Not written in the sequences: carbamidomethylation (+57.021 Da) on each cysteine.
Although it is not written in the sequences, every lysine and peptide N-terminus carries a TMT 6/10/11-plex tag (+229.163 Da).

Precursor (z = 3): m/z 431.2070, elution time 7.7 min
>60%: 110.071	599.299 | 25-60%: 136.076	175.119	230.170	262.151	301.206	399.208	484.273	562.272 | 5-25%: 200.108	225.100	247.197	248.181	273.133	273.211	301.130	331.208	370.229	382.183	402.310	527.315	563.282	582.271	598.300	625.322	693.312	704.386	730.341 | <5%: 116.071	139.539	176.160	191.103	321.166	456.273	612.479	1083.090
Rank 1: AS[-18.0106]NDMYHSR - moderate; alternatively ASND[-18.0106]MYHSR - very low
The site of the modification is ambiguous.
Protein match: Cystatin-C (CST3, P01034)
Organism: Homo sapiens
Observed mass: 1290.599 Da
Assignments under the best match: 175.119 y1+ | 262.151 y2+ | 399.208 y3+ | 200.108 y3++ | 562.272 y4+ | 693.312 y5+ | 301.206 b1+ | 370.229 b2+ | 484.273 b3+ | 599.299 b4+ | 730.341 b5+ | 382.183 y3-NH3+ | 191.103 y3-H2O++ | 582.271 b4-NH3+ | 273.211 a1+ | 456.273 a3+ | 225.100 internal HS | 273.133 internal YH-CO | 301.130 internal YH | 110.071 imm(H) | 136.076 imm(Y) | 230.170 tag ion

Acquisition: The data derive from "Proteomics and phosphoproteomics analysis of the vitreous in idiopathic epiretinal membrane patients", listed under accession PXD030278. Species: Homo sapiens. Recorded for this sample: material: vitreous humor. Proteins were cut into peptides with trypsin. For these measurements the instrument was Orbitrap Exploris 480 and fragmentation was done by HCD.